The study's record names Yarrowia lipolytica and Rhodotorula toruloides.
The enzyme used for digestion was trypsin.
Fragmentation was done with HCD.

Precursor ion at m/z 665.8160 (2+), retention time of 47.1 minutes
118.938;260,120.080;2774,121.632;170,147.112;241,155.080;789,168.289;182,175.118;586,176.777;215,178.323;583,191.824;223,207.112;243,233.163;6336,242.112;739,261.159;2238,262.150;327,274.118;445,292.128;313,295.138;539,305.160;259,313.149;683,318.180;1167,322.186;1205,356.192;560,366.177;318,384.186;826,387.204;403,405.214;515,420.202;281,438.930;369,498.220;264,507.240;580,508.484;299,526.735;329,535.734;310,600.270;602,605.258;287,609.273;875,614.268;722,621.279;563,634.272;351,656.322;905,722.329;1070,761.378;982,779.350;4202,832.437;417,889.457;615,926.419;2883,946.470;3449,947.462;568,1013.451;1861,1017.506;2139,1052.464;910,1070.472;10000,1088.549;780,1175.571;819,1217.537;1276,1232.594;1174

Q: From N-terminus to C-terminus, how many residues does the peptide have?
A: 13 residues.

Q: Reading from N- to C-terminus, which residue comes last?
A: Lysine (K).

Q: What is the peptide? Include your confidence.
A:
* LFGSFGTNSGSEK: very high, 99%

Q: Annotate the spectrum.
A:
120.080,imm. F
147.112,y1
233.163,a2
261.159,b2
274.118,int(FGS-H2O)
292.128,int(FGS)
318.180,b3
387.204,b4-H2O
405.214,b4
498.220,y10-H2O^2
507.240,y5
526.735,y11-H2O^2
535.734,y11^2
600.270,y12-H2O^2
609.273,y12^2
621.279,y6
722.329,y7
779.350,y8
926.419,y9
1013.451,y10
1052.464,y11-H2O
1070.472,y11
1217.537,y12

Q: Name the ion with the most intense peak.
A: The peak at m/z 1070.472 belongs to y11, i.e. the last 11 residues (GSFGTNSGSEK), charge 1+.

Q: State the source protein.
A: RHTO0S02e03246g1_1 (RHTO0S_02e03246g, A0A061AG28, Rhodotorula toruloides), residues 925 to 937 (shared; other genes: 2).